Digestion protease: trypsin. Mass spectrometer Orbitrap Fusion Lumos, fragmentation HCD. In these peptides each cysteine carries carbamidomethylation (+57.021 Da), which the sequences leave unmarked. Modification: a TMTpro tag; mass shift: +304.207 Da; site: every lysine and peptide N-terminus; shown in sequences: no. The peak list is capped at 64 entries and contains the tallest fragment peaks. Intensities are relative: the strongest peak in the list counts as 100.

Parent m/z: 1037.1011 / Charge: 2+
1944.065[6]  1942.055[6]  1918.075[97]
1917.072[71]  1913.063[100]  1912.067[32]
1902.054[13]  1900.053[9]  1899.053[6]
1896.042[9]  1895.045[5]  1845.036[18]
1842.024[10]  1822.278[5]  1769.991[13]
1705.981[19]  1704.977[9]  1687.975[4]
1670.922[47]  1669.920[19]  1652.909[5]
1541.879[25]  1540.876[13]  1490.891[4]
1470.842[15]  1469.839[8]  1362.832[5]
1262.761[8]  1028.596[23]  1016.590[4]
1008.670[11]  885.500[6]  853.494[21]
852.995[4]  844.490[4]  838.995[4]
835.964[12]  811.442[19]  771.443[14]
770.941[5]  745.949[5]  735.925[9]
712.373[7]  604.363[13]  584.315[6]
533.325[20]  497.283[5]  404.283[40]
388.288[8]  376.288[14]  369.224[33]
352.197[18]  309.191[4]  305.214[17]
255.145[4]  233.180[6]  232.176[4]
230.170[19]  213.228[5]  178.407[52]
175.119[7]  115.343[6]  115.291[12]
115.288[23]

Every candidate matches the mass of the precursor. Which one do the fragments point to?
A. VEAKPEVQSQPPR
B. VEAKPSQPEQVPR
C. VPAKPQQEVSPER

Result: A, VEAKPEVQSQPPR.

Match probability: 99%
Assignments:
  175.119 y1
  255.145 y2-NH3
  305.214 intact tag
  352.197 y3-NH3
  369.224 y3
  376.288 a1
  404.283 b1
  497.283 y4
  533.325 b2
  584.315 y5
  604.363 b3
  712.373 y6
  770.941 y11 2+
  811.442 y7
  852.995 b10 2+
  1028.596 prec-NH3 2+
  1262.761 b6
  1469.839 y10
  1540.876 y11
  1669.920 y12
  1704.977 b10